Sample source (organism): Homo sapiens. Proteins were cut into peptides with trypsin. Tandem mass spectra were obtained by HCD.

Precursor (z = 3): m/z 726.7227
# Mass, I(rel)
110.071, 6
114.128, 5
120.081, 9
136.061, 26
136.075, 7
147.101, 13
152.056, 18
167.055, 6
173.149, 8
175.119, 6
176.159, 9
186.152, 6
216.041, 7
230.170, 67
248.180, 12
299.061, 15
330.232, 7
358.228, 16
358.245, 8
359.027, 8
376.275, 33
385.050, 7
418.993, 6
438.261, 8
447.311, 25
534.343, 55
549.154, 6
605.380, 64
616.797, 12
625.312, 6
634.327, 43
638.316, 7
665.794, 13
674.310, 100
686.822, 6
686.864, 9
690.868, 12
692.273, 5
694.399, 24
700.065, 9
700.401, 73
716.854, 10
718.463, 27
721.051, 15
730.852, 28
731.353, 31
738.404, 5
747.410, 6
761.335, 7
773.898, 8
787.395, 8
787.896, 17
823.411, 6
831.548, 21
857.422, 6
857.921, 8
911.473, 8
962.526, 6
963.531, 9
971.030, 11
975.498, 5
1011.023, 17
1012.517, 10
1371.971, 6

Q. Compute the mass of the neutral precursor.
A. 2177.146 Da, calculated as (m/z − 1.00728) × 3.

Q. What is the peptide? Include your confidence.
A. (+229.16)-QK(+229.16)C(+57.02)Y(+79.97)NDLLASAK(+229.16) (0.99)

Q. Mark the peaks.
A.
b6^2 674.310
intact tag 230.170
y4 605.380
y3 534.343
y1 376.275
b7^2 13C 731.353
b7^2 730.852
y5 718.463
y2 447.311
y6 831.548
b1 358.228
p-17^3 721.051
b6-17^2 665.794
b5^2 616.797
b8^2 787.395
b2^2 358.245
b3^2 438.261
b10-17^2 857.921
a1 330.232
immonium Y 136.075
immonium Y(ph) 216.041
b10-18^2 857.422

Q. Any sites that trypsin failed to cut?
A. missed=1; after K2.

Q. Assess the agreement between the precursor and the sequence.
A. The m/z calculates to 726.7248, so the error is -2.8 ppm.

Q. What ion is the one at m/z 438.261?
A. Ion: b3^2. m/z: 438.261. Corresponds to the first 3 residues (QKC), charge 2+.

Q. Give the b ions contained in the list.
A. b1, b2, b3, b5, b6, b7 and b8.